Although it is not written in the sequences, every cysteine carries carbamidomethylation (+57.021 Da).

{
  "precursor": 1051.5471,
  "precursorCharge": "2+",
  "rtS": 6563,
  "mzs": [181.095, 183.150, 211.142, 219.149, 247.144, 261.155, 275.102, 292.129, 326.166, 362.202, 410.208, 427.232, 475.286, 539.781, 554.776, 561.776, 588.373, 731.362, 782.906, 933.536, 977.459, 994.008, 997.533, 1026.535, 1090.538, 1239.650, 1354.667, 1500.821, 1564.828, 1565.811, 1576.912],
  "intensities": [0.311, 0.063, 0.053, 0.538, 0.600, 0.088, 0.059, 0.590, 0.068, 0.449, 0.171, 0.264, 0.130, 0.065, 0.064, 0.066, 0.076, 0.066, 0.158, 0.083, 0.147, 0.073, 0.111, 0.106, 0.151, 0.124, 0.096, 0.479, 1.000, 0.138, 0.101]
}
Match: FVYQPLDELYM(+15.99)VLITNK, probability 99%
PTMs: oxidation on M11; Elemental formula: C99H152N20O28S; Precursor mass error: -0.4 ppm; Share of listed intensity explained: 75%; Protein match: Coatomer subunit delta (SMACR_01924, A0A8S8ZHH7); Position in protein: 56-72; Taxon: Sordaria macrospora; Order taken from the database: F1-V2, P5-L6, E8-L9, Y10-V12, N16-K17
Peak annotations: 183.150 int(PL-CO), 211.142 int(PL), 219.149 a2, 247.144 b2, 261.155 y2, 292.129 int(YQ), 362.202 y3, 410.208 b3, 475.286 y4, 588.373 y5, 731.362 b6-NH3, 782.906 y13++, 933.536 y8-CH4SO, 997.533 y8, 1239.650 y10, 1354.667 y11, 1500.821 y13-CH4SO, 1564.828 y13

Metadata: Source organism: Sordaria macrospora. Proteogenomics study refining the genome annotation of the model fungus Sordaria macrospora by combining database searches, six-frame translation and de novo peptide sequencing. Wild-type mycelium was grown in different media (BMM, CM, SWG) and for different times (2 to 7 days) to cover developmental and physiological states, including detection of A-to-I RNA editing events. Recorded for this sample: strain: R19027 (wild type); genotype: wild type; genome: PRJNA391581; material: mycelium; time: 7 days; medium: BMM liquid medium; method: trypsin digestion, pH 8. The digest was prepared with trypsin.